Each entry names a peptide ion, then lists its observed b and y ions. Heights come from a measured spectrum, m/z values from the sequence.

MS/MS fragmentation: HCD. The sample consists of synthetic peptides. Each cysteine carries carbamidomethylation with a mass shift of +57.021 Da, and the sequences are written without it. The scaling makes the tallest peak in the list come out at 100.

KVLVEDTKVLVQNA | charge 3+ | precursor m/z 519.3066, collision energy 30
204.098 57 y2
228.171 17 b2
332.156 8 y3
341.255 28 b3
431.225 5 y4
440.323 57 b4
457.271 4 b8²⁺
506.806 36 b9²⁺
563.348 100 b10²⁺
569.366 24 b5
612.882 59 b11²⁺
676.911 19 b12²⁺
684.393 25 b6
714.409 3 y13²⁺
785.440 41 b7
913.535 17 b8
1012.604 16 b9
1125.688 7 b10

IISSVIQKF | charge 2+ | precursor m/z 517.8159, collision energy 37
166.086 67 y1
227.175 59 b2
294.181 100 y2
422.240 52 y3
535.324 37 y4
634.392 12 y5
808.456 90 y7
921.540 16 y8

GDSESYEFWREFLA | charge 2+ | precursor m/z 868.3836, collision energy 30
173.056 28 b2
203.139 42 y2
260.088 30 b3
389.130 14 b4
476.162 13 b5
629.262 11 b10²⁺
635.351 66 y5
639.226 7 b6
693.784 10 b11²⁺
767.318 7 b12²⁺
768.268 10 b7
821.430 73 y6
823.860 9 b13²⁺
968.499 99 y7
1097.542 100 y8
1257.517 22 b10
1260.605 60 y9
1347.637 80 y10
1386.560 45 b11
1476.679 7 y11
1533.628 33 b12

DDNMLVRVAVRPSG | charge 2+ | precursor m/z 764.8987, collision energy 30
260.124 13 y3
345.104 9 b3
416.225 3 y4
421.254 3 y8²⁺
476.145 5 b4
586.331 5 y6
589.229 5 b5
635.340 33 b11²⁺
649.872 100 y12²⁺
685.399 6 y7
707.385 45 y13²⁺
727.383 4 b13²⁺
1014.504 2 b9
1113.572 5 b10

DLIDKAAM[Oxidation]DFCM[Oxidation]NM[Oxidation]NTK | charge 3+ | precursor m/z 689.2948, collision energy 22
147.113 4 y1
229.118 34 b2
248.160 2 y2
342.202 10 b3
362.203 4 y3
385.662 4 y6²⁺
465.678 9 y7²⁺
495.234 8 b9²⁺
539.212 6 y8²⁺
568.768 8 b10²⁺
596.725 7 y9²⁺
623.282 11 y5
648.784 7 b11²⁺
670.243 9 y10²⁺
727.398 6 b7
770.317 19 y6
862.841 45 y14²⁺
919.383 100 y15²⁺
930.348 32 y7
960.386 3 b16²⁺
989.461 18 b9
1136.529 7 b10

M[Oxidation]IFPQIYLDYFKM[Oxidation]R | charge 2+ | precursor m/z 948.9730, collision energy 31
175.119 5 y1
261.127 72 b2
322.154 6 y2
408.195 100 b3
450.249 5 y3
576.281 2 y8²⁺
597.318 5 y4
632.823 2 y9²⁺
633.307 6 b5
696.853 3 y10²⁺
745.379 61 y11²⁺
746.391 27 b6
760.381 19 y5
818.913 30 y12²⁺
875.408 15 y6
909.454 3 b7
988.492 15 y7
1151.555 32 y8
1264.639 14 y9
1392.698 7 y10
1489.751 58 y11
1636.819 7 y12

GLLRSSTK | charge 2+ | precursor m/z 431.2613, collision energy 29
147.113 100 y1
171.113 29 b2
248.160 18 y2
284.197 3 b3
335.193 4 y3
346.208 21 y6²⁺
402.751 20 y7²⁺
440.298 17 b4
527.330 6 b5
578.326 26 y5
614.362 51 b6
691.410 86 y6
715.410 81 b7

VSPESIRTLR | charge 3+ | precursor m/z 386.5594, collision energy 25
175.119 3 y1
187.108 9 b2
373.238 7 y6²⁺
437.759 9 y7²⁺
486.285 100 y8²⁺
529.801 37 y9²⁺

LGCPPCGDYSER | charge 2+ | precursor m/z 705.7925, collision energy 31
171.113 1 b2
175.119 2 y1
331.143 11 b3
443.672 1 y7²⁺
492.198 18 y8²⁺
540.724 100 y9²⁺
554.257 6 y4
620.740 5 y10²⁺
726.305 5 y6
886.336 5 y7
983.389 22 y8
1080.442 37 y9
1297.494 1 y11

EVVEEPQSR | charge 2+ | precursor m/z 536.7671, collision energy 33
175.119 5 y1
229.118 49 b2
244.135 7 y4²⁺
262.151 5 y2
328.187 3 b3
373.177 3 y6²⁺
390.210 2 y3
422.712 1 y7²⁺
457.229 2 b4
487.262 100 y4
616.305 48 y5
745.348 70 y6
844.416 65 y7

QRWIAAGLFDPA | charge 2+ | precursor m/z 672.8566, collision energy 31
187.108 100 y2
285.167 2 b2
302.135 18 y3
392.217 2 b7²⁺
448.759 1 b8²⁺
579.806 1 b10²⁺
584.330 5 b4
655.367 7 b5
726.405 9 b6
783.426 13 b7
896.510 15 b8
1043.578 14 b9
1158.605 59 b10